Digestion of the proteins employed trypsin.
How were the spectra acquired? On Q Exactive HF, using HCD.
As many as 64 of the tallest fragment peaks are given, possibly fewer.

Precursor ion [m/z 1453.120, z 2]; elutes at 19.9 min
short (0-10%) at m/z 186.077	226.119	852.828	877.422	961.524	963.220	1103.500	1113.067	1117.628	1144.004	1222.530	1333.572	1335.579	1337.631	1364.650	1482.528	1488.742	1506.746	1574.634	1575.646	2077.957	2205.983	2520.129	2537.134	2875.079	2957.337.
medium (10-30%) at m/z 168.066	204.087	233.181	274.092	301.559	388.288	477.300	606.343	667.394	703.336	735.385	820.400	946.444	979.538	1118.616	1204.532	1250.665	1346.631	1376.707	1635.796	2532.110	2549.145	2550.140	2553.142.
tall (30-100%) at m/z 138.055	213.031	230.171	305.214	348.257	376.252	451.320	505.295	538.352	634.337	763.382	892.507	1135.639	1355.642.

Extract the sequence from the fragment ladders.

From precursor m/z 1453.120 and charge 2+, the neutral mass comes to 2904.225 Da.

y ions, from the C-terminus, starting at water plus a proton (19.018):
y1 451.320: +432.302 = K(+304.21)
y2 538.352: +87.032 = S
y3 667.394: +129.042 = E
y5 892.507: +225.113 = a gap that could be P + Q
y6 979.538: +87.031 = S
y7 1135.639: +156.101 = R
y8 1250.665: +115.026 = D
Gap between the last y ion and the whole peptide (MH+): 1654.57 = a gap, left open

The b series goes from the N-terminus, and its starting value is a proton (1.007):
b1 376.252: +375.245 = A with the terminal +304.21
b2 505.295: +129.043 = E
b3 634.337: +129.042 = E
b4 763.382: +129.045 = E
b5 820.400: +57.018 = G
b6 877.422: +57.022 = G

From b 877.422, y 1250.665 and the neutral mass: 778.15 = a gap, left open

That gives [TMTpro]-AEEEGG<gap 778.15>DRS<gap 225.113>ESK[TMTpro]; these steps do not settle the rest.

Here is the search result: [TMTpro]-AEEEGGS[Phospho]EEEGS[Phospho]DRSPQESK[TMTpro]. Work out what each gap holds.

778.15: S[Phospho]EEEGS[Phospho], 778.146 by calculation
225.113: PQ, 225.111 by calculation
Whole peptide: calculated 2904.220 Da, measured 2904.225.

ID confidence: 99%
What each peak is: 451.32 = y1+, 538.35 = y2+, 667.39 = y3+, 892.51 = y5+, 979.54 = y6+, 1135.64 = y7+, 1250.67 = y8+, 376.25 = b1+, 505.30 = b2+, 634.34 = b3+, 763.38 = b4+, 820.40 = b5+, 877.42 = b6+, 961.52 = y6-H2O+, 1117.63 = y7-H2O+, 1118.62 = y7-NH3+, 1376.71 = y10-H3PO4+, 946.44 = b7-H3PO4+, 1204.53 = b9-H3PO4+, 1333.57 = b10-H3PO4+, 348.26 = a1+, 477.30 = a2+, 606.34 = a3+, 735.39 = a4+, 226.12 = int PQ, 305.21 = whole tag